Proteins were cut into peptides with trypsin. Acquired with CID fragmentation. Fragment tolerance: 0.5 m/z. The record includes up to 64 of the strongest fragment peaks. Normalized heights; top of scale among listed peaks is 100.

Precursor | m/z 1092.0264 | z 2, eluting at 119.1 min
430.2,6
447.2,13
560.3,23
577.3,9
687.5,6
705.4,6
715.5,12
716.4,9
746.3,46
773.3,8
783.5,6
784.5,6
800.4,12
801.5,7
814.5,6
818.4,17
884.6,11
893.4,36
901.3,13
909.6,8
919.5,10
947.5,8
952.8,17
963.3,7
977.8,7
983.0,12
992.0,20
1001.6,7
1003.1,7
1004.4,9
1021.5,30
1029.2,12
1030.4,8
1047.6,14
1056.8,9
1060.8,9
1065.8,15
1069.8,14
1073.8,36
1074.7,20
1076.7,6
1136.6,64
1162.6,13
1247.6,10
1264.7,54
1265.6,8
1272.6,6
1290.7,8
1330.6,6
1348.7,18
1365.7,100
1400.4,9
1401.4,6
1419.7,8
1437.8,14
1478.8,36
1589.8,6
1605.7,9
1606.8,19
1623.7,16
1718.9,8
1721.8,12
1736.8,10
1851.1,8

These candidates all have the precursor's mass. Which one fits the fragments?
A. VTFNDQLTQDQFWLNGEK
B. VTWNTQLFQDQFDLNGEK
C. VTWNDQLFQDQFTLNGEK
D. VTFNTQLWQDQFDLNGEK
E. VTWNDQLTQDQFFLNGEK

A.

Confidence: firm, 99%
Fragment annotation: 430.2 [y4-17], 447.2 [y4], 560.3 [y5], 577.3 [b5], 687.5 [b6-18], 705.4 [b6], 746.3 [y6], 800.4 [b7-18], 818.4 [b7], 893.4 [y7], 909.6 [y15-18^2], 919.5 [b8], 983.0 [y16-18^2], 992.0 [y16^2], 1004.4 [y8-17], 1021.5 [y8], 1030.4 [b9-17], 1047.6 [b9], 1136.6 [y9], 1162.6 [b10], 1247.6 [y10-17], 1264.7 [y10], 1265.6 [y10 13C], 1272.6 [b11-18], 1290.7 [b11], 1348.7 [y11-17], 1365.7 [y11], 1419.7 [b12-18], 1437.8 [b12], 1478.8 [y12], 1589.8 [y13-17], 1605.7 [b13-18], 1606.8 [y13], 1623.7 [b13], 1721.8 [y14], 1736.8 [b14]